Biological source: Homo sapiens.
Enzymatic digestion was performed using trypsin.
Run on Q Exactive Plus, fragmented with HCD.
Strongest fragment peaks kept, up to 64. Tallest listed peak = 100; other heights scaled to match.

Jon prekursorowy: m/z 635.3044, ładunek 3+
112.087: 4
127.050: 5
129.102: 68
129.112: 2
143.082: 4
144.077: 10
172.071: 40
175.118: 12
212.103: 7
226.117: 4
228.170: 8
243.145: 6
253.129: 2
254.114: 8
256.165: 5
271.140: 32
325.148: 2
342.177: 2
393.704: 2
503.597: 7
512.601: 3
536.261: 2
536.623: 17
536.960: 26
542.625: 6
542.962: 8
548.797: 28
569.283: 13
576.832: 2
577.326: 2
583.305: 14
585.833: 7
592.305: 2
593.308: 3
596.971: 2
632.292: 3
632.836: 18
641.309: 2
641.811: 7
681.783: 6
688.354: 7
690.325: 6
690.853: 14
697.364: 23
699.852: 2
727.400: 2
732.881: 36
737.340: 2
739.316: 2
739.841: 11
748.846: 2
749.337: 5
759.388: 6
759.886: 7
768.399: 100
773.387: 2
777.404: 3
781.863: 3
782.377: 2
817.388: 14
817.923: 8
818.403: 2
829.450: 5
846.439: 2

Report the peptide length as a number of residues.
17 residues.

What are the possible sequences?
NGVAAEVS[+79.9663]PAKEENPRR
Certainty: very high
Not ruled out: -

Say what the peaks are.
y14-H3PO4 2+ at 768.40, b2 at 172.07, y13-H3PO4 2+ at 732.88, b3 at 271.14, y9 2+ at 548.80, y12-H3PO4 2+ at 697.36, y11-H3PO4 2+ at 632.84, y14 2+ at 817.39, y10-H3PO4 2+ at 583.31, y1 at 175.12, a2 at 144.08, b3-NH3 at 254.11, internal NP at 212.10, a3 at 243.15, internal AA at 143.08, immonium R-NH3 at 112.09, y10 2+ at 632.29, y13 2+ at 781.86, y12-H2O 2+ at 737.34, b3-H2O at 253.13, b4 at 342.18, immonium R at 129.11, y16-H3PO4 2+ at 846.44, b4-NH3 at 325.15

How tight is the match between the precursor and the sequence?
Error -1.9 ppm vs. calculated m/z 635.3056.

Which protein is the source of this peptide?
HIRA-interacting protein 3 (HIRIP3, Q9BW71), residues 118 to 134.

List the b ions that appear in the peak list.
b2, b3 and b4.